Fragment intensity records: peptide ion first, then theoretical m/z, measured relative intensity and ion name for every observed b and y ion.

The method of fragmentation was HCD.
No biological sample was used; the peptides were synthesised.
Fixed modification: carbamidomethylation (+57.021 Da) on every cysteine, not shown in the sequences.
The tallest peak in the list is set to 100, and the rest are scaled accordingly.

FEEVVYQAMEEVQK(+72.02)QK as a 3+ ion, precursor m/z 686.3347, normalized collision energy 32
147.113:68[y1] 275.171:39[y2] 277.118:90[b2] 351.711:1[y5^2+] 406.161:79[b3] 475.287:87[y3] 505.229:78[b4] 546.274:20[y8^2+] 603.346:65[y4] 604.298:100[b5]
702.414:58[y5] 767.361:20[b6] 776.887:5[y12^2+] 831.457:90[y6] 895.420:15[b7] 960.500:99[y7] 966.457:31[b8] 1091.540:78[y8] 1097.497:8[b9] 1162.577:28[y9]
1226.540:7[b10] 1453.699:3[y11]

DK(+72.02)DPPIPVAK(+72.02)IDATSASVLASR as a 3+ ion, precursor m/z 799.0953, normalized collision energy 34
175.119:15[y1] 262.151:9[y2] 316.150:21[b2] 333.188:14[y3] 418.213:5[b7^2+] 431.177:27[b3] 446.272:16[y4] 528.230:7[b4] 545.341:6[y5] 603.324:2[b10^2+]
625.283:9[b5] 632.373:21[y6] 703.410:26[y7] 738.367:48[b6] 790.442:38[y8] 835.420:2[b7] 891.489:42[y9] 934.488:10[b8] 962.527:36[y10] 983.054:17[y19^2+]
1005.525:13[b9] 1077.553:100[y11] 1190.638:39[y12] 1205.641:12[b10] 1318.725:2[b11] 1390.754:13[y13] 1461.791:14[y14] 1657.912:9[y16]

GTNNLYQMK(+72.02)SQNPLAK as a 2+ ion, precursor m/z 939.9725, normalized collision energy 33
147.113:9[y1] 218.150:28[y2] 273.119:17[b3] 331.234:8[y3] 428.287:100[y4] 1088.577:6[y9] 1451.658:8[b12]

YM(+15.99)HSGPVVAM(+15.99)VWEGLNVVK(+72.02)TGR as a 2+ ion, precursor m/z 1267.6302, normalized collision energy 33
175.119:16[y1] 232.140:29[y2] 333.188:29[y3] 448.165:26[b3] 533.304:39[y4] 535.197:19[b4] 592.218:29[b5] 632.373:33[y5] 760.339:18[b13^2+] 788.340:19[b7]
845.484:43[y7] 887.408:24[b8] 958.568:19[y8] 1015.589:88[y9] 1112.581:37[y20^2+] 1144.632:52[y10] 1330.711:100[y11] 1429.780:55[y12] 1576.815:25[y13] 1647.852:38[y14]

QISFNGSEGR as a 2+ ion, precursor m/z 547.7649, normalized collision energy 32
175.119:66[y1] 232.140:26[y2] 242.150:13[b2] 383.678:1[y7^2+] 448.215:12[y4] 476.250:4[b4] 505.237:41[y5] 619.279:60[y6] 766.348:42[y7] 853.380:100[y8]
863.389:2[b8] 920.411:1[b9]

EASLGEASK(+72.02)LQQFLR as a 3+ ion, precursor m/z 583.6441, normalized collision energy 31
175.119:45[y1] 201.087:35[b2] 288.119:11[b3] 288.203:27[y2] 401.203:12[b4] 402.740:2[y6^2+] 435.271:37[y3] 458.225:7[b5] 502.798:3[y7^2+] 546.314:16[y8^2+]
563.330:54[y4] 587.267:6[b6] 593.801:3[b11^2+] 658.304:11[b7] 674.865:1[y11^2+] 691.389:100[y5] 731.407:1[y12^2+] 745.336:5[b8] 804.473:59[y6] 945.452:1[b9]
1004.589:12[y7] 1058.536:1[b10] 1091.621:17[y8] 1162.658:4[y9] 1348.722:2[y11]